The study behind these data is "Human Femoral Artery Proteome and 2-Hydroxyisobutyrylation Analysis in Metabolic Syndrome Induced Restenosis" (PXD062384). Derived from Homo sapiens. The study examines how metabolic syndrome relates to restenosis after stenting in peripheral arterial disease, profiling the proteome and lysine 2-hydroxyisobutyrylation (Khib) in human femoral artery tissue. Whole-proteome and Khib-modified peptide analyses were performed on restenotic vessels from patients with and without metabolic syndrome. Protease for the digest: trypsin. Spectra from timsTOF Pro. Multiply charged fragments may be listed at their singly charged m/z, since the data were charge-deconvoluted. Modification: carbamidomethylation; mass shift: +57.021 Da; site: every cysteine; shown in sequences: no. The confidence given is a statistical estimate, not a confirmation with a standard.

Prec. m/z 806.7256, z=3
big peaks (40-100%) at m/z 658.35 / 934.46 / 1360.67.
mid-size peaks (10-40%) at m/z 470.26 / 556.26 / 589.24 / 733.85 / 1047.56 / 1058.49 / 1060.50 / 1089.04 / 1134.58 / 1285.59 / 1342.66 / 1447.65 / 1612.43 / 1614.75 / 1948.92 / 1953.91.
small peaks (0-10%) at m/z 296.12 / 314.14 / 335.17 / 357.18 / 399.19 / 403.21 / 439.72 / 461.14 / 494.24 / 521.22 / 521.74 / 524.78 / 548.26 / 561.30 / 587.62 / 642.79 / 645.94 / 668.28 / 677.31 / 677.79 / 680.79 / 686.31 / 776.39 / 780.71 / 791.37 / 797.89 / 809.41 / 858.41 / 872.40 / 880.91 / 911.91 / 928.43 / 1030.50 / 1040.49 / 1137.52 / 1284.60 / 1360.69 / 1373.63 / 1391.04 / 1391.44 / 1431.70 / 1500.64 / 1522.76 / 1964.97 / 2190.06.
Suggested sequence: ENLLKDNCAPESIEFPVSEAR
Confidence: near certain
Other candidates: none
Precursor error: +0.7 ppm; Matched intensity: 62%; Order not fixed by the main ion series: E1-L3, K5-C8, P10-E11, V17-R21
What each peak is: 314.14 is int. PES, 357.18 is b3, 403.21 is y7^2, 461.14 is int. DNCA, 470.26 is b4, 494.24 is b8^2, 556.26 is int. PESIE, 561.30 is y5, 642.79 is b11^2, 658.35 is y6, 677.31 is b12-H2O^2, 677.79 is b12-NH3^2, 686.31 is b12^2, 733.85 is b13-H2O^2, 809.41 is b7-H2O, 872.40 is b15-NH3^2, 880.91 is b15^2, 934.46 is y8, 1030.50 is a9, 1040.49 is b9-H2O, 1047.56 is y9, 1058.49 is b9, 1134.58 is y10, 1137.52 is b10-H2O, 1284.60 is b11, 1342.66 is y12-H2O, 1360.67 is y12, 1431.70 is y13, 1948.92 is y17